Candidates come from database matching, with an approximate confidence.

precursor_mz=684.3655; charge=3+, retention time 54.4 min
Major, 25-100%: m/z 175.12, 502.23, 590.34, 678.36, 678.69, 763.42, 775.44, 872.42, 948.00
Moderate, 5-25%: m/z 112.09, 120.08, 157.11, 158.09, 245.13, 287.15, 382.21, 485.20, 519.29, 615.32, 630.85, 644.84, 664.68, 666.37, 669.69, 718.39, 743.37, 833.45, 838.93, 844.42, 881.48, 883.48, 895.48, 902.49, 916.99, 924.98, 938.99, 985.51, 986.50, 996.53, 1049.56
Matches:
1. RETDLQELFRPFGSISR, 99%
Modifications: none; Backbone bonds with an ion: 13 of 16; Protein: Eukaryotic translation initiation factor 3 subunit G (EIF3G, O75821); Position in protein: 251-267; Precursor neutral mass: 2050.075 Da; Order taken from the database: T3-D4, F9-R10, G13-S14
Fragment assignments: 112.09: immonium R-NH3 | 120.08: immonium F | 157.11: y1-H2O | 158.09: y1-NH3 | 175.12: y1 | 245.13: y2-NH3 | 382.21: y7(2+) | 485.20: b4-NH3 | 502.23: b4 | 519.29: y5 | 590.34: y10(2+) | 615.32: b5 | 644.84: b10(2+) | 666.37: y6 | 678.36: parent-H2O(3+) | 678.69: parent-NH3(3+) | 743.37: b6 | 763.42: y7 | 775.44: y13(2+) | 838.93: b14(2+) | 872.42: b7 | 883.48: y15(2+) | 895.48: b15(2+) | 902.49: y8-NH3 | 938.99: b16(2+) | 948.00: y16(2+) | 985.51: b8 | 1049.56: y9-NH3

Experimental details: Taxon: Homo sapiens. The experiment used HCD for fragmentation.